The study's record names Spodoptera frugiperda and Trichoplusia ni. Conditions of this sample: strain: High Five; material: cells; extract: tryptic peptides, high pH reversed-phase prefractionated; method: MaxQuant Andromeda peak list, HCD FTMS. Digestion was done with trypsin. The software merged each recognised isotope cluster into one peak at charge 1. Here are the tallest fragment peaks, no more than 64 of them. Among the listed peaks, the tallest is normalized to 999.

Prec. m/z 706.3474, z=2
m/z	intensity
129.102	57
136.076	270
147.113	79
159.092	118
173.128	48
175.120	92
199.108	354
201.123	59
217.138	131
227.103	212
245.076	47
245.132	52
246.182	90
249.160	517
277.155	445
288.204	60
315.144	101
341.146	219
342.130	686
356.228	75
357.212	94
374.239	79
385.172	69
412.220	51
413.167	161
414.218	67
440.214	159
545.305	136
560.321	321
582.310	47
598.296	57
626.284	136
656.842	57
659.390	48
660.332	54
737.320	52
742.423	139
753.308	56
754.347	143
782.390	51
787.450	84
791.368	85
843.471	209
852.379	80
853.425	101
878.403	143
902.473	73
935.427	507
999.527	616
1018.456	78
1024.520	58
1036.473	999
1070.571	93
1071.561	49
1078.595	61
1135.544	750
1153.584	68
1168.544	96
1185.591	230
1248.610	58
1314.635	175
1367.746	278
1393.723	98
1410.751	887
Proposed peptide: YLVTGSMDQELR
Reliability: near certain
Modified residues: none | Elemental formula: C60H98N16O21S | Monoisotopic mass: 1410.6813 Da | Precursor mass error: -0.8 ppm | Matched intensity: 36% | Bonds covered: 9 of 11 | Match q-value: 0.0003 | Neutral mass: 1410.680 Da | Order not fixed by the main ion series: Y1-L2, Q9-E10
Explained peaks:
129.102	57	unassigned
136.076	270	imm(Y)
147.113	79	unassigned
159.092	118	unassigned
173.128	48	unassigned
175.120	92	y1
199.108	354	unassigned
201.123	59	unassigned
217.138	131	unassigned
227.103	212	unassigned
245.076	47	unassigned
245.132	52	unassigned
246.182	90	unassigned
249.160	517	a2
277.155	445	b2
288.204	60	y2
315.144	101	unassigned
341.146	219	unassigned
342.130	686	unassigned
356.228	75	unassigned
357.212	94	unassigned
374.239	79	unassigned
385.172	69	unassigned
412.220	51	unassigned
413.167	161	unassigned
414.218	67	unassigned
440.214	159	unassigned
545.305	136	y4
560.321	321	unassigned
582.310	47	unassigned
598.296	57	unassigned
626.284	136	unassigned
656.842	57	unassigned
659.390	48	unassigned
660.332	54	y5
737.320	52	unassigned
742.423	139	unassigned
753.308	56	unassigned
754.347	143	unassigned
782.390	51	unassigned
787.450	84	unassigned
791.368	85	y6
843.471	209	unassigned
852.379	80	unassigned
853.425	101	unassigned
878.403	143	y7
902.473	73	unassigned
935.427	507	y8
999.527	616	unassigned
1018.456	78	y9-H2O
1024.520	58	unassigned
1036.473	999	y9
1070.571	93	unassigned
1071.561	49	unassigned
1078.595	61	unassigned
1135.544	750	y10
1153.584	68	unassigned
1168.544	96	unassigned
1185.591	230	unassigned
1248.610	58	unassigned
1314.635	175	unassigned
1367.746	278	unassigned
1393.723	98	unassigned
1410.751	887	unassigned